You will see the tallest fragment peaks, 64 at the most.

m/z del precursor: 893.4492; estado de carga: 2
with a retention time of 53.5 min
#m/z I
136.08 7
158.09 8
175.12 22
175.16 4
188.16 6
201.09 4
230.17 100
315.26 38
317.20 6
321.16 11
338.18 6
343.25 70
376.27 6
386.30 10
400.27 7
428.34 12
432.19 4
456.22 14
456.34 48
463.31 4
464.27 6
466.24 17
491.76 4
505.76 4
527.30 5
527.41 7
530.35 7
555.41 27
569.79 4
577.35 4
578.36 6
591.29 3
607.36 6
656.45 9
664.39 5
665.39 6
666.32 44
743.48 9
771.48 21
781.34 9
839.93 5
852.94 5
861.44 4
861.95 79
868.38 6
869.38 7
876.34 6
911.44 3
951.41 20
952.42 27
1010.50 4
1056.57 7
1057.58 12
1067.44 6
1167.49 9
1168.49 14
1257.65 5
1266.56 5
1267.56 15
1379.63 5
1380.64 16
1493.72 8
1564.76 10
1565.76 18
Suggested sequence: [TMT6plex]-LLVTDM[Oxidation]SDAEQYR
Match probability: 0.99
Next best: none close
Modifications: a TMT 6/10/11-plex tag on the N-terminus and oxidation on M6
Molecular formula: C73[13C]4H125N18[15N]O27S
Monoisotopic mass: 1784.8818 Da
Explained intensity: 59%
Backbone bonds with an ion: 11 of 12
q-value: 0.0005
Neutral mass: 1784.884 Da
Stretches of unproven order: A9-E10
Peak labels: 136.08 [imm. Y], 158.09 [y1-NH3], 175.12 [y1], 201.09 [internal AE], 230.17 [intact tag], 315.26 [a1], 321.16 [y2-NH3], 338.18 [y2], 343.25 [b1], 428.34 [a2], 456.34 [b2], 466.24 [y3], 527.41 [a3], 555.41 [b3], 656.45 [b4], 666.32 [y5], 743.48 [a5], 771.48 [b5], 781.34 [y6], 861.44 [p-CH4SO^2], 868.38 [y7], 951.41 [y8-CH4SO], 1056.57 [b8-CH4SO], 1167.49 [y10-CH4SO], 1266.56 [y11-CH4SO]

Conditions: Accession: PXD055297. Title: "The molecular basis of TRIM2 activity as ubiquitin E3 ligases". The study's record names Homo sapiens and Mus musculus. Proteins were cut into peptides with trypsin. The method of fragmentation was HCD.